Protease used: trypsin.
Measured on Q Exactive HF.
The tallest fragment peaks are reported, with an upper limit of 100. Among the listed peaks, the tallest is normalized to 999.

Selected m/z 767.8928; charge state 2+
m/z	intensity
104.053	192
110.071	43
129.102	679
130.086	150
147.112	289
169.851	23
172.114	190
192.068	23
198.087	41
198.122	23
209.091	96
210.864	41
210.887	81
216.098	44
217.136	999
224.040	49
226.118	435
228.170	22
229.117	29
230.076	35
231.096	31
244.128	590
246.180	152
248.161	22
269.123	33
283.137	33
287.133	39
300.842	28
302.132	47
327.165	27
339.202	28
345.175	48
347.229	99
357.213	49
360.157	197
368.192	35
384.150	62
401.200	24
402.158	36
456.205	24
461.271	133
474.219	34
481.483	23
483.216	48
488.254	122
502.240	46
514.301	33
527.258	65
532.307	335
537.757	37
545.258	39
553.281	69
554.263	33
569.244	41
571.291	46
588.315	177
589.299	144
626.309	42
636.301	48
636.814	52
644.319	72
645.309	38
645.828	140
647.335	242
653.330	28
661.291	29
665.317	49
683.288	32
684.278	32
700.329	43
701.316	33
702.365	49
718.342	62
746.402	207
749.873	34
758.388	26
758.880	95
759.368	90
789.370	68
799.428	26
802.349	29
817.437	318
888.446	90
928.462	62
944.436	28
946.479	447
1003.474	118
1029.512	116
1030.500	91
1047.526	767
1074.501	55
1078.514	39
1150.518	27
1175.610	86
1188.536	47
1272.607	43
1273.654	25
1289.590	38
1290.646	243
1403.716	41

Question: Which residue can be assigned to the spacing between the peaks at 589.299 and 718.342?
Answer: The observed gap, 129.043, agrees with the residue mass of glutamate (E), 129.043.

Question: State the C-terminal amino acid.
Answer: K, lysine.

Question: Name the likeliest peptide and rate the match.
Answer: MIDKTEAVDANTVK
Probability: 99%

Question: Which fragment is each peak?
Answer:
104.053: imm. M
129.102: y1-H2O
130.086: y1-NH3
147.112: y1
198.087: internal NT-H2O
216.098: internal NT
217.136: a2
228.170: y2-H2O
229.117: internal ID
231.096: internal TE
244.128: internal DK
246.180: y2
269.123: internal ANT-H2O
287.133: internal ANT
302.132: internal TEA
327.165: internal DKT-H2O
345.175: internal DKT
347.229: y3
357.213: internal IDK
360.157: b3
401.200: internal TEAV
402.158: internal DANT
461.271: y4
474.219: internal DKTE
488.254: b4
502.240: b9++
514.301: y5-H2O
532.307: y5
537.757: b10++
571.291: b5-H2O
588.315: y11++
589.299: b5
636.301: b12-H2O++
645.309: b12++
645.828: y12++
647.335: y6
700.329: b6-H2O
701.316: b6-NH3
702.365: y13++
718.342: b6
746.402: y7
758.880: parent-H2O++
789.370: b7
799.428: y8-H2O
817.437: y8
888.446: b8
928.462: y9-H2O
946.479: y9
1003.474: b9
1029.512: y10-H2O
1030.500: y10-NH3
1047.526: y10
1074.501: b10
1175.610: y11
1289.590: b12
1290.646: y12